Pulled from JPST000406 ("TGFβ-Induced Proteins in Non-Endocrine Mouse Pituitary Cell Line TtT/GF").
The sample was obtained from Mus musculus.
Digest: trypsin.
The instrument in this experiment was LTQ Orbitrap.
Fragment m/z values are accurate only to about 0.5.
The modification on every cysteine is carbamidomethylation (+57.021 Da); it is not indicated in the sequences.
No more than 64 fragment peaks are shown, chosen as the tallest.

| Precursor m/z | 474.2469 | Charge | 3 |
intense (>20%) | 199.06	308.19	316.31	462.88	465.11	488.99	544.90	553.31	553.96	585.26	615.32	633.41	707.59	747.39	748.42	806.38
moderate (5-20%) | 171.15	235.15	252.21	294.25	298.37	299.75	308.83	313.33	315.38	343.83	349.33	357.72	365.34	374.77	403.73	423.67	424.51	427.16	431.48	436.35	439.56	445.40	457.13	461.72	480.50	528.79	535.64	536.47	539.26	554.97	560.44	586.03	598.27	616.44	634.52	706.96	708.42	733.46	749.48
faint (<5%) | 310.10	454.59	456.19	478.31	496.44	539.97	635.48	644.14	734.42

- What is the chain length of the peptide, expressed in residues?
  11 amino acid residues.

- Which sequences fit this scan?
  NHLLHVFDEYK(+6), 0.99

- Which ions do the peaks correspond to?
  b2-NH3	235.15
b2	252.21
b5(2+)	308.19
y7(3+)	315.38
y2	316.31
b6(2+)	357.72
b3	365.34
y6(2+)	403.73
b7(2+)	431.48
y3	445.40
b4	478.31
b8(2+)	488.99
y8(2+)	528.79
b9(2+)	553.31
y4	560.44
y9(2+)	585.26
b5	615.32
b5 M+1	616.44
y5	707.59
y5 M+1	708.42
y6	806.38

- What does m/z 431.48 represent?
  At m/z 431.48: b7(2+), corresponding to the first 7 residues (NHLLHVF), charge 2+.

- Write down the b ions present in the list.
  b2, b3, b4, b5, b6, b7, b8 and b9.

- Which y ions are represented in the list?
  y2, y3, y4, y5, y6, y7, y8 and y9.

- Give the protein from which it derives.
  Annexin A4 (Anxa4, P97429), residues 203 to 213.